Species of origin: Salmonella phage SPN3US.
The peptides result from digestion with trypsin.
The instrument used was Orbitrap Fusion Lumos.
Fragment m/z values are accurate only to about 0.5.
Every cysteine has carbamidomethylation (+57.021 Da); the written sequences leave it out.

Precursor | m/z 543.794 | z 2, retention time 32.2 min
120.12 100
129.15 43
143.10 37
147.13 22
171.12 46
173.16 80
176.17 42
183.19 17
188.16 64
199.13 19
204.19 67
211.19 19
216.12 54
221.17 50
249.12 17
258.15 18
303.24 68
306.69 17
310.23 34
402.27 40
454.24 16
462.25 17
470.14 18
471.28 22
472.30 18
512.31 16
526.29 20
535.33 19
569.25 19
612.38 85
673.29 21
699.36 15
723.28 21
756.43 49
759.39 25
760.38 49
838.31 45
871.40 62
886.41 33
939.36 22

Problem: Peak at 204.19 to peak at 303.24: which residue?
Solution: Here the gap is 99.05, a match for valine (V) with its residue mass of 99.07.

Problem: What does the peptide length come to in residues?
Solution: The peptide has 11 residues.

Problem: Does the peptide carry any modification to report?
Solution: No modification to report.

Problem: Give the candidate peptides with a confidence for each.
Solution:
* NTDGSPIVVGK (confident)

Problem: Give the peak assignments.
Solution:
612.38: y6
303.24: y3
204.19: y2
188.16: a2
871.40: y9
216.12: b2
756.43: y8
129.15: y1-H2O
402.27: y4
147.13: y1
199.13: b2-NH3
258.15: y5 2+
306.69: y6 2+
699.36: y7